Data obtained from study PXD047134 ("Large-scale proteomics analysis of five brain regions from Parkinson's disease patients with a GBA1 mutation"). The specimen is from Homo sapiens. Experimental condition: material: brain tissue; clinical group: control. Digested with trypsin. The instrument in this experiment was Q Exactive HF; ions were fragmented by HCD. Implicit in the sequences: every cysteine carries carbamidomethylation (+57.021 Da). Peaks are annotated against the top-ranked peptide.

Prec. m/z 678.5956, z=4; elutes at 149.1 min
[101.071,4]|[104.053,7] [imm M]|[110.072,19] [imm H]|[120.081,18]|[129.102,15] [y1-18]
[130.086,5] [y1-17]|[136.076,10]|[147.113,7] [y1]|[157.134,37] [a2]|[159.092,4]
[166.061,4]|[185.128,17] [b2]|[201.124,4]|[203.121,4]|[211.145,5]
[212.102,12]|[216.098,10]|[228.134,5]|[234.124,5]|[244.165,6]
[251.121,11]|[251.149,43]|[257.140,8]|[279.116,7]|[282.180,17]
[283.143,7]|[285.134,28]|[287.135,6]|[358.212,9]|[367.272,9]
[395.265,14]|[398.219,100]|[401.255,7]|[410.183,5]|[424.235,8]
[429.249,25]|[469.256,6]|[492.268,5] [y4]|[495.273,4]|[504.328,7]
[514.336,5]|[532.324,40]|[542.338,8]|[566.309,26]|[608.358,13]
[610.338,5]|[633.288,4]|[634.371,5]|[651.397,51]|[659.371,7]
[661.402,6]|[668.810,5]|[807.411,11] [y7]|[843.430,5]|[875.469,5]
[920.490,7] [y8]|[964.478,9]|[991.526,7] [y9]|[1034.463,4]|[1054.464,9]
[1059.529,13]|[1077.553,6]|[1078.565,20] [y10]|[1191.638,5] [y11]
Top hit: ALTNAVAHVDDMPNALSALSDLHAHK (confidence 0.90)
Calculated mass: 2710.3497 Da
Precursor error: +1.3 ppm
Matched intensity: 20%
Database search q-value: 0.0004
Protein match: Hemoglobin subunit alpha (HBA1, P69905)
Residues: 66-91
Cleavage: one end was not made by the enzyme